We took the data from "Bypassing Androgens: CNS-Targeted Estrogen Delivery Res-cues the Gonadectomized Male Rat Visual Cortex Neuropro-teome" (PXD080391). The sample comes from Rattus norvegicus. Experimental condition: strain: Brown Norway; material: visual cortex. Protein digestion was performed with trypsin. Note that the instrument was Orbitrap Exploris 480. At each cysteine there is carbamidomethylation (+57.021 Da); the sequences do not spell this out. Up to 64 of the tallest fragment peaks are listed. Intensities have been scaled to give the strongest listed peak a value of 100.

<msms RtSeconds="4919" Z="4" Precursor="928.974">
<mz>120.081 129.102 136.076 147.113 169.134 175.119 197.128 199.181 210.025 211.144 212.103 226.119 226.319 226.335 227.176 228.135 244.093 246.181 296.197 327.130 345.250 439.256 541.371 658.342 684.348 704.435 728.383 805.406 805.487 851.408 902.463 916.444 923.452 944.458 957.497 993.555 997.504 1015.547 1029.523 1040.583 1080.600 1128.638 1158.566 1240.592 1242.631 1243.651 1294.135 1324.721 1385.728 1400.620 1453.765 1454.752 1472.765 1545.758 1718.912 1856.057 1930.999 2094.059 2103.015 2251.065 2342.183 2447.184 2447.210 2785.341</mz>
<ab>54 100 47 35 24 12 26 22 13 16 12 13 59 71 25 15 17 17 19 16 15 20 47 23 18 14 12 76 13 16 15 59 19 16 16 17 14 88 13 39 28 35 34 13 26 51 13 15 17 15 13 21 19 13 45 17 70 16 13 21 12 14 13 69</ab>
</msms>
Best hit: KLGTEEFPLIDQTFYPN(deam)HKEMLSSTTYPVVVK, highly likely
Modified residues: deamidation on N17; Molecular formula: C171H262N38O52S; Calculated mass: 3711.8746 Da; Matched intensity: 61%; Bonds covered: 21 of 31; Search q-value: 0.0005; Protein: Synapsin-1 (Syn1, P09951); Protein positions: 238-269
Identified fragments:
F immonium	120.081
y1-H2O	129.102
Y immonium	136.076
y1	147.113
internal PV-CO	169.134
internal PV	197.128
internal LI-CO	199.181
internal PL	211.144
internal LI	227.176
internal DQ	244.093
y2	246.181
internal PVV	296.197
y3	345.250
internal PLID	439.256
y5	541.371
b6	658.342
y6	704.435
b7	805.406
y7	805.487
b8	902.463
y17-NH3(2+)	957.497
y9	993.555
b9	1015.547
y10	1080.600
b10	1128.638
b11	1243.651
y12	1324.721
y13	1453.765
y25(2+)	1454.752
b13	1472.765
y15	1718.912
y17	1930.999
y18	2094.059
y20	2342.183